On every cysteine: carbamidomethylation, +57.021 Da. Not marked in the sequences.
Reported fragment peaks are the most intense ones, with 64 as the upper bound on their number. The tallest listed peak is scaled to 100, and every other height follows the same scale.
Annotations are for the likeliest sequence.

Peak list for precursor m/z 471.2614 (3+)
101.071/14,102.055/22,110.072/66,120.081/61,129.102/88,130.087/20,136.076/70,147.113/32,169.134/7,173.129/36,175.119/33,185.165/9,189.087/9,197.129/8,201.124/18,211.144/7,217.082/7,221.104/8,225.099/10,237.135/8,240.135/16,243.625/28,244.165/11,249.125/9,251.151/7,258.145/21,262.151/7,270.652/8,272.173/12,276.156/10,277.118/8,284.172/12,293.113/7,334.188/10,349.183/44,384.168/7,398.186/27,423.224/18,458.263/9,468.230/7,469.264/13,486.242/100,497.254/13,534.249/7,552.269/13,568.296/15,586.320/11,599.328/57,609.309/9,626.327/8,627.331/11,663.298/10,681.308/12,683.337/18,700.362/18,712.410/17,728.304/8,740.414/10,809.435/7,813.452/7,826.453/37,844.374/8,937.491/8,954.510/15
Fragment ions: 175.119 y1, 262.151 y2, 349.183 y3, 486.242 y4, 243.625 y4^2, 599.328 y5, 712.410 y6, 826.453 y7, 954.510 y8, 258.145 b2, 458.263 b4, 586.320 b5, 700.362 b6, 813.452 b7, 468.230 y4-18, 937.491 y8-17, 240.135 b2-18, 683.337 b6-17, 173.129 int(SL-28), 189.087 int(ES-28), 201.124 int(SL), 217.082 int(ES), 225.099 int(HS), 251.151 int(LH), 101.071 immonium Q, 102.055 immonium E, 110.072 immonium H
Candidate: KESLQNLLHSSR
Confidence in the match: 99%
PTMs: none
Chemical formula: C59H102N20O20
Precursor mass error: +3.1 ppm
Matched intensity: 52%
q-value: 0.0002
Source protein: Protein FAM91A1 (FAM91A1, Q658Y4)
Residues: 752-763
Taxon: Homo sapiens
Neutral mass: 1410.762 Da
Order taken from the database: K1-E2, S3-L4
Apparently also in the isolation window: LM(ox)HVAYEEFEK (3+), giving 147.113 y1, 276.156 y2, 398.186 b3, 423.224 y3, 497.254 b4, 552.269 y4, 568.296 b5, 681.308 y5, 844.374 y6

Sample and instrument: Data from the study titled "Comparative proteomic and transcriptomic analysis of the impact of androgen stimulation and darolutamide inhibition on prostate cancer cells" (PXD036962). Sample: Homo sapiens. Sample conditions: strain: VCaP; material: prostate cancer cell line. Proteins were proteolysed with trypsin. Instrument: Q Exactive Plus, HCD.